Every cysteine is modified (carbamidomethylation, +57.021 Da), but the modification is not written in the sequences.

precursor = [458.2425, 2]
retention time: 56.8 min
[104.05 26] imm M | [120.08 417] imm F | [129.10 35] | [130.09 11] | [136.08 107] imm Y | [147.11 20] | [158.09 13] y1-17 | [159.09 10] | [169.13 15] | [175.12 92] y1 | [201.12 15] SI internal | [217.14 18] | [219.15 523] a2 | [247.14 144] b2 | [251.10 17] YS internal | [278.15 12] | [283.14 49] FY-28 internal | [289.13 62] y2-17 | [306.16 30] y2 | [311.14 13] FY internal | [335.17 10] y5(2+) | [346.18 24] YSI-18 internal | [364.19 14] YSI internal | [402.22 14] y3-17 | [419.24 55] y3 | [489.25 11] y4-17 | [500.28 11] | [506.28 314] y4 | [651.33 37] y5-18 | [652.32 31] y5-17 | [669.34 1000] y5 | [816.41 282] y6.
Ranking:
* VFYSIMR (near certain)
Formula: C43H66N10O10S
Theoretical neutral mass: 914.4684 Da
Error: +2.2 ppm
Share of listed intensity explained: 96%
Backbone bonds with an ion: 6 of 6
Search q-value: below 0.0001
Neutral mass: 914.470 Da

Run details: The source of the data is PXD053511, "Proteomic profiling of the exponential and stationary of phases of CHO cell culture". The sample was taken from Cricetulus griseus. Experimental condition: strain: CHO-K1GS (non-antibody producing); material: cell pellet; medium: CD FortiCHO with 4 mM L-glutamine; treatment: cycloheximide before harvest; dose: 100 µg/ml for 5 min; time: 96 h (exponential phase). For digestion, trypsin was used. Spectra were recorded on Orbitrap Eclipse using HCD fragmentation.